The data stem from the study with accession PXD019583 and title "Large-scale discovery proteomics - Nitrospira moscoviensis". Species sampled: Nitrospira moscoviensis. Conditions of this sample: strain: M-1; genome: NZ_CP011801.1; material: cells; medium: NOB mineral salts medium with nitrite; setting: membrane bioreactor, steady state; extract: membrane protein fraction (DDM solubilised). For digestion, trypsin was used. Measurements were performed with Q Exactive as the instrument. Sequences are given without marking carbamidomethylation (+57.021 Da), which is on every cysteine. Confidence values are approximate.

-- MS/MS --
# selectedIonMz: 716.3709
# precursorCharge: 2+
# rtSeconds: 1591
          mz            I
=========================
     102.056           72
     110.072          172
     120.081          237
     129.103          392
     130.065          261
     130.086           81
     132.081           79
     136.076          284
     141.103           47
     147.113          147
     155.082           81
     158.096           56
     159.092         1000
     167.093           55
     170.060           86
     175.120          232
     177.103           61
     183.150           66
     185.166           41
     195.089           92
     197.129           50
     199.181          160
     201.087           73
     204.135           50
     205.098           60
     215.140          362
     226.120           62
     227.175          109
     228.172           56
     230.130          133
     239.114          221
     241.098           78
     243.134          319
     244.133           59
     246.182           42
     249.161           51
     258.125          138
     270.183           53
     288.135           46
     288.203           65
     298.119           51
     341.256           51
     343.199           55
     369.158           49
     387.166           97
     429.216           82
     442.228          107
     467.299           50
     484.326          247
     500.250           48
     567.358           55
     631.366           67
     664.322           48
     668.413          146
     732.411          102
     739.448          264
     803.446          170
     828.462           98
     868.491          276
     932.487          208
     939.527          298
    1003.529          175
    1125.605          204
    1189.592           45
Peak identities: 175.120 y1+; 288.203 y2+; 484.326 y4+; 631.366 y5+; 732.411 y6+; 803.446 y7+; 932.487 y8+; 1003.529 y9+; 1189.592 y10+; 243.134 b2+; 429.216 b3+; 500.250 b4+; 467.299 y4-NH3+; 668.413 y6-CH4SO+; 739.448 y7-CH4SO+; 868.491 y8-CH4SO+; 939.527 y9-CH4SO+; 1125.605 y10-CH4SO+; 215.140 a2+; 369.158 internal EWA-H2O; 387.166 internal EWA; 102.056 immonium E; 159.092 immonium W
Peptide matches: {"IEWAEATM(+15.99)PVLR": "secure"}
Calculated mass: 1430.7228 Da
Explained intensity: 53%
Backbone bonds with an ion: 9 of 11
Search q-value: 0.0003
Protein match: Adenosylhomocysteinase (ahcY, A0A0K2G8F8)
Species: Nitrospira moscoviensis
Precursor neutral mass: 1430.727 Da
Order taken from the database: I1-E2, P9-V10